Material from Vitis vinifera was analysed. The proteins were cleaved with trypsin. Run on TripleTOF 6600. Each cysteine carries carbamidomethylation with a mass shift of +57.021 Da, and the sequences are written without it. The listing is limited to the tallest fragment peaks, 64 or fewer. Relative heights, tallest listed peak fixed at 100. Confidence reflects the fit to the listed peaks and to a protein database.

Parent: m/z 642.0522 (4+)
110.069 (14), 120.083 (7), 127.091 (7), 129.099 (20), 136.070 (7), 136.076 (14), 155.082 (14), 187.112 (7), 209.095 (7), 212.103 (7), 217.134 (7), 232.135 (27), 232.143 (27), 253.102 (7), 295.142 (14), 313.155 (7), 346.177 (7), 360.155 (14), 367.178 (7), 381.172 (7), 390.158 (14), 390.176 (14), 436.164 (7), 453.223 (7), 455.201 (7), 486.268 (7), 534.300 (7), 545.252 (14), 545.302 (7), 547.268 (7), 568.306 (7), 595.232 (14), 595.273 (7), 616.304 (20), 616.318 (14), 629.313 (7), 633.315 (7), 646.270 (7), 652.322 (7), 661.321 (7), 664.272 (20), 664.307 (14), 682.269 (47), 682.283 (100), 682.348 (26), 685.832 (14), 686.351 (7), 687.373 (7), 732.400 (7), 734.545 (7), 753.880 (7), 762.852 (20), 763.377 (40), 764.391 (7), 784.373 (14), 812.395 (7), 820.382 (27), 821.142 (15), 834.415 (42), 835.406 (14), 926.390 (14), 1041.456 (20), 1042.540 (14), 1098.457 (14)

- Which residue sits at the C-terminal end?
  R = arginine.

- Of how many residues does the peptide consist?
  The peptide is 26 residues long.

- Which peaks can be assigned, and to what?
  m/z 232.14: y2
m/z 545.25: y5
m/z 616.30: y6
m/z 763.38: y7
m/z 834.42: y8
m/z 1042.54: y10
m/z 685.83: y14++
m/z 762.85: y16++
m/z 820.38: y17++
m/z 547.27: y17+++
m/z 212.10: b4++
m/z 595.23: b6
m/z 682.28: b7
m/z 390.18: b8++
m/z 926.39: b9
m/z 1041.46: b10
m/z 1098.46: b11
m/z 753.88: y16-H2O++
m/z 664.27: b7-H2O
m/z 381.17: b8-H2O++
m/z 646.27: b14-H2O++
m/z 155.08: internal GP
m/z 313.16: internal PGGT
m/z 360.16: internal PFD
m/z 110.07: immonium H
m/z 120.08: immonium F
m/z 764.39: y7 13C
m/z 835.41: y8 13C

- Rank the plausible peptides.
  LDHGDGSPFDGPGGTIAHAFAPTN(+0.98)GR (prob. 95%)